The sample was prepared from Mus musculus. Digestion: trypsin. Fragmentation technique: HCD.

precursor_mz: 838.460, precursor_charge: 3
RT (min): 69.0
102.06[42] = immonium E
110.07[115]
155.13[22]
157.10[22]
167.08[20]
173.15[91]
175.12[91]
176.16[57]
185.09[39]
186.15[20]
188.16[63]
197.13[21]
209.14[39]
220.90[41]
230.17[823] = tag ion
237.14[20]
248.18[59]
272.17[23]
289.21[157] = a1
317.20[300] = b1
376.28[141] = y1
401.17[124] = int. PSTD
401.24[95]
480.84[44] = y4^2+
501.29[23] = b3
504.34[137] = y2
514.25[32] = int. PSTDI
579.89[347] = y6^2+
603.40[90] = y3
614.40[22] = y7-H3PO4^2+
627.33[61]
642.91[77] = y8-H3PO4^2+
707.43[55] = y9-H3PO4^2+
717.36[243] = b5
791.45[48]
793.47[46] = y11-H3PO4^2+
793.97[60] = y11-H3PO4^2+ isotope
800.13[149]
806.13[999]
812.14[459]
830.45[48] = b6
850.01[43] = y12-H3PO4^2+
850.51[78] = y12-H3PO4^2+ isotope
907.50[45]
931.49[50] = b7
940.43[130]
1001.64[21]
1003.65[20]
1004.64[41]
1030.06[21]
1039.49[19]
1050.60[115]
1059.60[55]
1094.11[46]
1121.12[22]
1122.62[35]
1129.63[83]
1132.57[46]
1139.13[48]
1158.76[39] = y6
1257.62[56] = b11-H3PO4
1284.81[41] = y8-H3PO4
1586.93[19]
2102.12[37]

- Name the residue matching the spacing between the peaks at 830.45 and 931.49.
  The residue mass of threonine (T) is 101.05, which matches the gap of 101.04.

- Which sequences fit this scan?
  - (tmt)-SPSTDITAEGS(ph)PTK(tmt)VQK(tmt) (confident, 99%)

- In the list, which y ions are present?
  y1, y2, y3, y4 and y6.

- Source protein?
  Potassium voltage-gated channel subfamily KQT member 5 (Kcnq5, Q9JK45), residues 448 to 464.

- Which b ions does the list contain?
  b1, b3, b5, b6 and b7.